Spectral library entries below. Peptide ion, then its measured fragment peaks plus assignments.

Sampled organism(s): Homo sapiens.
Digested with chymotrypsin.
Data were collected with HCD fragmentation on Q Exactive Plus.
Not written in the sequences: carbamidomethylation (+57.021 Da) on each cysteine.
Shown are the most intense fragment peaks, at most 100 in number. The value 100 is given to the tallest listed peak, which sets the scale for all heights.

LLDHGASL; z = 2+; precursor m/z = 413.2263
[
173.128 / 100
229.154 / 79
132.102 / 47 "y1"
129.102 / 40
199.180 / 38 "a2"
219.133 / 29 "y2"
694.350 / 28 "b7"
110.071 / 24 "Imm-H"
712.362 / 23 "y7"
676.340 / 21 "b7-H2O"
253.093 / 21
494.234 / 21
607.318 / 21 "b6"
201.123 / 20 "y2-H2O"
599.275 / 19 "y6"
120.081 / 19
381.151 / 16 "int. DHGA"
581.265 / 15 "y6-H2O"
398.221 / 13
166.086 / 12
136.076 / 11
563.255 / 11
310.113 / 10 "int. DHG"
536.280 / 10 "b5"
579.326 / 10 "a6"
466.238 / 10 "y5-H2O"
468.183 / 10
215.139 / 9
366.176 / 9 "int. LDH"
347.699 / 9
484.249 / 8 "y5"
565.345 / 8
182.080 / 8
453.737 / 8
239.114 / 8
562.317 / 8
450.172 / 8
519.284 / 7
243.133 / 7
195.087 / 7
290.165 / 7
423.199 / 7 "int. LDHG"
464.298 / 6
227.175 / 6 "b2"
462.740 / 6
353.156 / 6 "int. HGAS"
368.154 / 6
547.337 / 6
610.280 / 6
156.076 / 6
254.160 / 5
451.264 / 5 "a4"
128.107 / 5
666.358 / 5 "a7"
188.070 / 5
416.249 / 5
155.118 / 5
165.054 / 4
436.305 / 4
335.144 / 4
225.097 / 4
267.108 / 4
479.261 / 4 "b4"
564.247 / 4
266.124 / 4 "int. HGA"
681.318 / 4
183.149 / 4
439.190 / 4
648.341 / 4
513.310 / 4
567.289 / 4
329.181 / 4 "y4-H2O"
481.239 / 4
102.055 / 3
242.149 / 3
143.117 / 3
162.113 / 3
293.008 / 3
333.680 / 3
508.284 / 3 "a5"
325.166 / 3
187.144 / 3
303.167 / 3
147.076 / 3
216.135 / 3
185.128 / 3
159.076 / 3
302.676 / 3
557.326 / 3
553.273 / 3
809.409 / 3
260.160 / 3
475.285 / 2
476.223 / 2
157.133 / 2
795.437 / 2
171.113 / 2
350.146 / 2
609.255 / 2
248.114 / 2
]
Confidence: firm

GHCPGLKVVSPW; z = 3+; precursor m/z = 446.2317
[
195.087 / 100 "b2"
302.149 / 92 "y2"
355.117 / 64 "b3"
188.070 / 60
159.091 / 56 "Imm-W"
129.102 / 51
622.276 / 42 "b6"
360.028 / 35
120.081 / 34
205.097 / 32 "y1"
468.738 / 31
419.205 / 30
518.272 / 30 "b10++"
425.223 / 28 "b8++"
410.200 / 24
171.149 / 24 "int. VV-CO"
130.065 / 24
504.276 / 24
459.733 / 22
837.400 / 19
167.093 / 19 "a2"
178.061 / 18 "b3++"
454.742 / 16
639.301 / 16
509.266 / 16 "b10-H2O++"
171.113 / 16 "int. GL"
474.756 / 15 "b9++"
681.431 / 13
166.086 / 12
153.102 / 12
199.144 / 12 "int. VV"
396.259 / 12 "int. PGLK"
936.469 / 12
416.217 / 12 "b8-H2O++"
209.103 / 12
110.071 / 12 "Imm-H"
132.101 / 11
359.026 / 11
414.272 / 11 "int. KVVS"
460.758 / 10
246.098 / 10
201.123 / 9
495.764 / 9
411.227 / 9
157.097 / 9 "int. SP-CO"
594.278 / 9 "a6"
663.415 / 8
901.432 / 8
477.319 / 8
819.395 / 8
185.091 / 7 "int. SP"
136.076 / 7
509.190 / 7 "b5"
637.344 / 7
437.219 / 7
841.464 / 7
337.106 / 7 "b3-H2O"
750.362 / 6
424.214 / 6
823.443 / 6
401.690 / 6
104.053 / 6
401.193 / 6
375.688 / 6 "b7++"
582.356 / 6
256.144 / 5
284.138 / 5 "y2-H2O"
146.060 / 5
802.359 / 5
150.058 / 5
192.076 / 5
133.043 / 5 "Imm-C(cam)"
664.344 / 5
199.180 / 5
604.269 / 5 "b6-H2O"
182.081 / 5
918.458 / 5
849.433 / 5 "b8"
778.473 / 5
298.098 / 5 "int. HC"
315.202 / 5
486.755 / 4
389.181 / 4 "y3"
655.353 / 4
132.081 / 4
428.196 / 4 "int. CPGL"
187.107 / 4 "int. VS"
495.269 / 4
122.071 / 4
430.088 / 4
268.165 / 4 "int. PGL"
167.055 / 4
653.430 / 4
500.754 / 4
315.111 / 4 "int. CPG"
179.048 / 4
210.025 / 4
594.394 / 4 "int. PGLKVV"
173.092 / 4
362.866 / 4
]
Confidence: firm